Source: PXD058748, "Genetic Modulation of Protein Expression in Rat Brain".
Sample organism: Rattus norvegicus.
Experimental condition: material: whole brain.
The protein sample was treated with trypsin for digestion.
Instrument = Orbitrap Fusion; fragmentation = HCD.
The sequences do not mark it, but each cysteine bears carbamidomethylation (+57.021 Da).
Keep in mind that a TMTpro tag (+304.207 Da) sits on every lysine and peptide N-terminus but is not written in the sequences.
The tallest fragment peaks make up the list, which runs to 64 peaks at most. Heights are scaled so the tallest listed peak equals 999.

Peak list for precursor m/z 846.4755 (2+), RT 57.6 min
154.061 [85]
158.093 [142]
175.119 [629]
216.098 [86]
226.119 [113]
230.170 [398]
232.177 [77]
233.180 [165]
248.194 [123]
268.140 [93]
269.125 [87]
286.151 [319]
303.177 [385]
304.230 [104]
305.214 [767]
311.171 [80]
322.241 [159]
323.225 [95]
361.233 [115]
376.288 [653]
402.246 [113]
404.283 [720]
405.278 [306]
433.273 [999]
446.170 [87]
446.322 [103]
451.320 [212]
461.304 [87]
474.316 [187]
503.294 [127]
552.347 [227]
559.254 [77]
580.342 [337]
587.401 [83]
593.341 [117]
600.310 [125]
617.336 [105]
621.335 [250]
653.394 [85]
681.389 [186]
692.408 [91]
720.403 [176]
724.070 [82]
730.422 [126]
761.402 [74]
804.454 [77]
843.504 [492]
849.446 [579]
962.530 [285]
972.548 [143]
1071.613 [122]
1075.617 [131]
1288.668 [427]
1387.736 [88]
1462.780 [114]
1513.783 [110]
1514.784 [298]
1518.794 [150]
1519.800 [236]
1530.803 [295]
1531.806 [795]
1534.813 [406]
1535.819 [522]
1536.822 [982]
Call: VGCVELLNTVQR - 99%
Modified residues: only the fixed ones; Calculated mass: 1690.9361 Da; Bonds covered: 11 of 11; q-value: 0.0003; Measured neutral mass: 1690.936 Da; Order not shown by the fragments: none
Identified fragments: 305.214 whole tag; 404.283 b1; 376.288 a1; 175.119 y1; 849.446 b5; 843.504 y7; 1288.668 y11; 303.177 y2; 286.151 y2-NH3; 962.530 b6; 621.335 b3; 720.403 b4; 972.548 y8; 158.093 y1-NH3; 1075.617 b7; 503.294 y4; 730.422 y6; 600.310 y5-NH3; 1071.613 y9; 593.341 a3; 402.246 y3; 617.336 y5; 692.408 a4; 446.170 int(GCVE); 461.304 b2